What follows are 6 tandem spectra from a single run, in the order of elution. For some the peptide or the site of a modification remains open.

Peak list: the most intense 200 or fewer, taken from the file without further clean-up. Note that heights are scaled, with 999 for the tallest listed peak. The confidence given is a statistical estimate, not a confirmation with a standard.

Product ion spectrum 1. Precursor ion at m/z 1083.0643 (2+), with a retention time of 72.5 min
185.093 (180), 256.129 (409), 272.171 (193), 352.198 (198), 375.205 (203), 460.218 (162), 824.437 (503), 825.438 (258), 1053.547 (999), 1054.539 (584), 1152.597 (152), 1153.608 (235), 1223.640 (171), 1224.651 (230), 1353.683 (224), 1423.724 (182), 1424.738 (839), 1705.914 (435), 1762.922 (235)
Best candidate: SPAFGPALAEAVGTAPQAANAPR via the M+1 peak, probability 90%
Calculated mass: 2163.1073 Da; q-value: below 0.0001; Stretches of unproven order: S1-P2, F4-G5, P6-L8, A9-E10, A11-V12, G13-A15, P16-A21, P22-R23
Peak identities:
272.171 y(2) +PR
824.437 y(8)
1053.547 y(11) +GTA
1223.640 y(13) +AV
1423.724 y(15) +AE
185.093 b(2) +SP
256.129 b(3) +A
460.218 b(5) +FG
825.438 y(8) M+1
1224.651 y(13) M+1
1424.738 y(15) M+1

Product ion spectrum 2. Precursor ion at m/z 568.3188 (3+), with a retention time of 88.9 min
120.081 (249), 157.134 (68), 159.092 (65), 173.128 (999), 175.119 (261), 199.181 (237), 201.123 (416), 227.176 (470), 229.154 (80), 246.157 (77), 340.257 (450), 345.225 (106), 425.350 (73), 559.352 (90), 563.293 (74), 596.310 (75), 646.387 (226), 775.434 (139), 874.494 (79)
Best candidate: TVLDNALTVESTIVAR via the M+1 peak, probability 98%
Calculated mass: 1700.9309 Da; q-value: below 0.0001; Protein: Magnesium transport protein CorA (corA, A0AAJ5VAY1); Residues: 243-258; Stretches of unproven order: T1-V2, L3-T8, T12-I13
Peak identities:
175.119 y(1) +R
246.157 y(2) +A
345.225 y(3) +V
559.352 y(5) +TI
646.387 y(6) +S
775.434 y(7) +E
874.494 y(8) +V
201.123 b(2) +TV
596.310 b(6)-H2O
173.128 a(2)

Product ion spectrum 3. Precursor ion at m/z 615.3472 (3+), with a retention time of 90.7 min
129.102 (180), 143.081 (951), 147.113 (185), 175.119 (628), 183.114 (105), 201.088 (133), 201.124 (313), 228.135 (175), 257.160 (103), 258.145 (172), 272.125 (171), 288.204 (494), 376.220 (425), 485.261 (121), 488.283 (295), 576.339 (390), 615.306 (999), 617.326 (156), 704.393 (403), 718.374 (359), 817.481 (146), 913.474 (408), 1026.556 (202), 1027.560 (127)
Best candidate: AAEVSRIEGLIQSLTQK via the M+1 peak, probability 99%
Calculated mass: 1842.0211 Da; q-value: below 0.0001; Stretches of unproven order: V4-G9, S13-L14, T15-Q16
Peak identities:
147.113 y(1) +K
376.220 y(3) +TQ
576.339 y(5) +SL
704.393 y(6) +Q
817.481 y(7) +I
143.081 b(2) +AA
272.125 b(3) +E
913.474 b(9)
1026.556 b(10) +L
129.102 y(1)-H2O
257.160 y(2)-H2O
258.145 y(2)-NH3
183.114 int SL-H2O
201.088 int AE
201.124 int SL
1027.560 b(10) M+1

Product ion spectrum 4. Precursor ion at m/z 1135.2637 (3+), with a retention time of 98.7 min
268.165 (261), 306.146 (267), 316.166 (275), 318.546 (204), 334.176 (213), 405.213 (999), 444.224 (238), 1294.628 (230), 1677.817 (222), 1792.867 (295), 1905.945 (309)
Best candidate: VSFAVGIADLGGSPLIISTASSQLGGKETPSDTAR via the M+1 peak, probability 60%
Peak identities:
1792.867 y(18)
1905.945 y(19) +I
334.176 b(3) +VSF
405.213 b(4) +A
444.224 y(4)-H2O
316.166 b(3)-H2O
306.146 int SFA

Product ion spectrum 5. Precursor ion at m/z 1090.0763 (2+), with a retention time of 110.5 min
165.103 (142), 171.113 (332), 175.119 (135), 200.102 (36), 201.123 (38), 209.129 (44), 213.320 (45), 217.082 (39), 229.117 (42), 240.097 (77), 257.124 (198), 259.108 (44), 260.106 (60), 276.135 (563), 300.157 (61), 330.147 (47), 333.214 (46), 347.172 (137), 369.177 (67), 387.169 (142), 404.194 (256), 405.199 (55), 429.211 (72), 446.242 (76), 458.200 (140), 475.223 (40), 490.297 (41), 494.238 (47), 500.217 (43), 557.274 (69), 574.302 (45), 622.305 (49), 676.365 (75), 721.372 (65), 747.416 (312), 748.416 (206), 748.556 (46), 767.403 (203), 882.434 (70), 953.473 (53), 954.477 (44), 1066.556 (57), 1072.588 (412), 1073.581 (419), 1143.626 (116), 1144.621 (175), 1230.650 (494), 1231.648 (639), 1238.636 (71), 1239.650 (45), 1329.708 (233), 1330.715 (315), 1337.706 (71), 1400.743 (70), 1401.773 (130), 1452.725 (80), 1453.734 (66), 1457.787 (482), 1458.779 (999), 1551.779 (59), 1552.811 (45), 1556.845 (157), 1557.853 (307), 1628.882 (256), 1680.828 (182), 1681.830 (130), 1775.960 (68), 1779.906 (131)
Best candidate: FQQFAVGAVSAPLDAWLTTR via the M+1 peak, probability 98%
Calculated mass: 2177.1269 Da; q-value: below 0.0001; Stretches of unproven order: F1-Q2, F4-A5, P12-D14, L17-T19
Peak identities:
175.119 y(1) +R
490.297 y(4) +LTT
676.365 y(5) +W
747.416 y(6) +A
1072.588 y(9) +PLD
1143.626 y(10) +A
1230.650 y(11) +S
1329.708 y(12) +V
1400.743 y(13) +A
1457.787 y(14) +G
1556.845 y(15) +V
276.135 b(2) +FQ
404.194 b(3) +Q
622.305 b(5) +FA
721.372 b(6) +V
259.108 b(2)-NH3
387.169 b(3)-NH3
300.157 int LDA
347.172 int QFA
446.242 int QFAV
405.199 b(3) M+1
748.416 y(6) M+1
1144.621 y(10) M+1
1231.648 y(11) M+1
1330.715 y(12) M+1
1458.779 y(14) M+1
1557.853 y(15) M+1

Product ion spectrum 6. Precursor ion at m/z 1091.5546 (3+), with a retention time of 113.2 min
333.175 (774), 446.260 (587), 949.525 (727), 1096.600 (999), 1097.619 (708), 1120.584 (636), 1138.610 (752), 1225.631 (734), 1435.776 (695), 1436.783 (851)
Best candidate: LVLGQM[Oxidation]HETLGPQEGDDPIEFYIQVLADK via the M+1 peak, probability 80%
Peak identities:
333.175 y(3) +ADK
446.260 y(4) +L
949.525 y(8)
1096.600 y(9) +F
1225.631 y(10) +E
1435.776 y(12) +PI
1138.610 b(10)
1120.584 b(10)-H2O
1436.783 y(12) M+1

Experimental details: Organism of origin: Microbacterium sp. Recorded for this sample: strain: HG3. Proteolysis: trypsin. The mass spectrometer was Q Exactive HF.